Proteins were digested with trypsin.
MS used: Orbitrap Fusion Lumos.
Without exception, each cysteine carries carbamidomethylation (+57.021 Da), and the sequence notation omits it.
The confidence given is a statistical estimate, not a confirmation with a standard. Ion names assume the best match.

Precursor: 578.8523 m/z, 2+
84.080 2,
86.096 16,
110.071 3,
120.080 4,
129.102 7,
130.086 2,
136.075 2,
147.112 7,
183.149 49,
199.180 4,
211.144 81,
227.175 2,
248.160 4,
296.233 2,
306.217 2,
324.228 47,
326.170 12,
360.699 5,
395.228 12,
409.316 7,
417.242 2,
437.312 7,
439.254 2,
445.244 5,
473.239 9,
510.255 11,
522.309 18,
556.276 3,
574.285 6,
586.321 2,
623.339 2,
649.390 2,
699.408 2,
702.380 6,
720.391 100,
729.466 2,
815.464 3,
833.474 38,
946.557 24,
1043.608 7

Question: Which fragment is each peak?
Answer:
147.112  y1
248.160  y2
395.228  y3
510.255  y4
623.339  y5
720.391  y6
360.699  y6++
833.474  y7
417.242  y7++
946.557  y8
1043.608  y9
522.309  y9++
211.144  b2
324.228  b3
437.312  b4
129.102  y1-H2O
130.086  y1-NH3
702.380  y6-H2O
815.464  y7-H2O
306.217  b3-H2O
183.149  a2
296.233  a3
409.316  a4
199.180  int LL-CO
227.175  int LL
326.170  int PID
439.254  int LPID
473.239  int PIDF
574.285  int PIDFT
649.390  int PLLPID
84.080  imm(K-NH3)
86.096  imm(L/I)
120.080  imm(F)

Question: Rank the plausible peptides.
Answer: LPLLPIDFTK [high]

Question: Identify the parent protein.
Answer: DNA 3'-5' helicase (CTI16_03635, A0AAJ3RK92), residues 800 to 809; number of other genes with the same peptide: 13.

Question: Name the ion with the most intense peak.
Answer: m/z 720.391 represents y6, namely the last 6 residues (PIDFTK), charge 1+.

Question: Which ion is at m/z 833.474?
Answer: m/z 833.474: y7, the last 7 residues (LPIDFTK), charge 1+.

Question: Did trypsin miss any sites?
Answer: No missed cleavages.